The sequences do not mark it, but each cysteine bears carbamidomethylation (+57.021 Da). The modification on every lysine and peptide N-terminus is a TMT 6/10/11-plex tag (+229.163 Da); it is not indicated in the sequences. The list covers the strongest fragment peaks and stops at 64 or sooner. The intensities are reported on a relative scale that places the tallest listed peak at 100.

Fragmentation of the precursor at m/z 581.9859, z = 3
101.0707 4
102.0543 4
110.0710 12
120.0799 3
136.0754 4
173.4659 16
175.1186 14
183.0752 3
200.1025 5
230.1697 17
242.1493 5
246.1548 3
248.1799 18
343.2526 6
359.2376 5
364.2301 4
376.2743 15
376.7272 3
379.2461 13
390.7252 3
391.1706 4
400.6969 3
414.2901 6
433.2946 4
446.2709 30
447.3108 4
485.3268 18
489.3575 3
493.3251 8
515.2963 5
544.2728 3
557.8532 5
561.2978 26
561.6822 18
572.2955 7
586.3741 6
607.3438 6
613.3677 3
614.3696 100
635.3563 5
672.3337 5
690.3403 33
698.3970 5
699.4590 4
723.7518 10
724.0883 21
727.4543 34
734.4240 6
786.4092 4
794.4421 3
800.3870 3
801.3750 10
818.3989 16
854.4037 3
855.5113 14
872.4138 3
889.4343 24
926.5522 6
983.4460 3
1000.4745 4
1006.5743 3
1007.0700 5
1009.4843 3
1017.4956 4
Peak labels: 614.3696 = b4, 727.4543 = b5, 690.3403 = y6, 446.2709 = y4, 561.2978 = y5, 889.4343 = y8, 485.3268 = b3, 230.1697 = intact tag, 818.3989 = y7, 855.5113 = b6, 175.1186 = y1, 801.3750 = y7-NH3, 414.2901 = b2, 586.3741 = a4, 343.2526 = b1, 926.5522 = b7, 242.1493 = internal LQ, 200.1025 = internal QA, 359.2376 = y3, 672.3337 = y6-H2O, 699.4590 = a5, 101.0707 = immonium Q, 1000.4745 = y9-NH3, 1017.4956 = y9, 102.0543 = immonium E, 400.6969 = y7-H2O++, 246.1548 = y2, 872.4138 = y8-NH3, 544.2728 = y5-NH3, 800.3870 = y7-H2O
First choice: LAAELQAQEN[+0.9840]SLAR (prob. 99%)
Modified residues: deamidation on N10; Formula: C71[13C]4H127N20[15N]O26; Calculated mass: 1742.9366 Da; Error: -0.4 ppm; Intensity explained: 64%; Backbone bonds with an ion: 13 of 13; Protein match: DM2 domain-containing protein (CTHT_0000310, G0RXT4); Protein positions: 88-101; Species: Chaetomium thermophilum; Precursor neutral mass: 1742.936 Da; Order not shown by the fragments: none

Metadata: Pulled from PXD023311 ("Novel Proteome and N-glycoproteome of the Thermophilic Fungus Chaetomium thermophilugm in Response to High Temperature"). Sample species: Thermochaetoides thermophila. Sample conditions: strain: CGMCC 3.17990; material: mycelium; medium: CCM medium; time: 3 days growth; temperature: 30, 50 and 55 °C mixed in one TMT set; fraction: 6. Cleavage enzyme: trypsin. Spectra from Q Exactive Plus, fragmentation method HCD.